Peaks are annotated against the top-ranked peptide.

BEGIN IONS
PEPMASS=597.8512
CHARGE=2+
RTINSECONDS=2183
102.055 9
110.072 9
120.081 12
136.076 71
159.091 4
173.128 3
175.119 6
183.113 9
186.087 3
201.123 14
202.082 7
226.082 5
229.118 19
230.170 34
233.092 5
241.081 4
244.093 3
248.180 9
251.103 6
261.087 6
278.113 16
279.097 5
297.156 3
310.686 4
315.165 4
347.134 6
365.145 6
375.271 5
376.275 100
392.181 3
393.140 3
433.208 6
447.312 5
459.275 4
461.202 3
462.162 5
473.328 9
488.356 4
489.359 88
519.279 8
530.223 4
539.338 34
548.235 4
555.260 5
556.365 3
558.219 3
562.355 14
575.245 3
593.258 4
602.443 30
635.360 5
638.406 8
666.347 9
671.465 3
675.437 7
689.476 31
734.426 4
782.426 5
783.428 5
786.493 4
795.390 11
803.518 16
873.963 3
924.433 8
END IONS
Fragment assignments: y1 at 376.275 | y2 at 489.359 | y3 at 602.443 | y4 at 689.476 | y5 at 803.518 | b2 at 229.118 | b3 at 392.181 | b5 at 593.258 | y4-H2O at 671.465 | y5-NH3 at 786.493 | b5-H2O at 575.245 | a2 at 201.123 | internal NS at 202.082 | internal DY-CO at 251.103 | internal YN at 278.113 | internal DY at 279.097 | internal NSL-H2O at 297.156 | internal NSL at 315.165 | internal YNS-H2O at 347.134 | internal YNS at 365.145 | internal DYN at 393.140 | imm. Y at 136.076 | cleaved tag at 230.170
Ranked matches:
1) LDYNSLLK[+229.1629] - 99%
Mods: a TMT 6/10/11-plex tag on K8
Elemental formula: C52[13C]4H92N11[15N]O16
Calculated mass: 1193.6859 Da
Precursor mass error: +1.6 ppm
Cleavages seen: 6 of 7
Observed mass: 1193.688 Da
Order not shown by the fragments: L1-D2

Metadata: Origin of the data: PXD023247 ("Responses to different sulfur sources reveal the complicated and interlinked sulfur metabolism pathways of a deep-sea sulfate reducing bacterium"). Organism: Oceanidesulfovibrio marinus. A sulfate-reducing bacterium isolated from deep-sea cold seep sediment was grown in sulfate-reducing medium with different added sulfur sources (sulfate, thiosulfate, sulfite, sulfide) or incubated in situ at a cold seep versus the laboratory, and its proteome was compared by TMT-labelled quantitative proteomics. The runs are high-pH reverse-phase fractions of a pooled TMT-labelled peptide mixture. The sample: run type: fraction series; strain: CS1; material: cells. The digesting enzyme was trypsin. Tandem mass spectra were obtained on Q Exactive Plus by means of HCD fragmentation.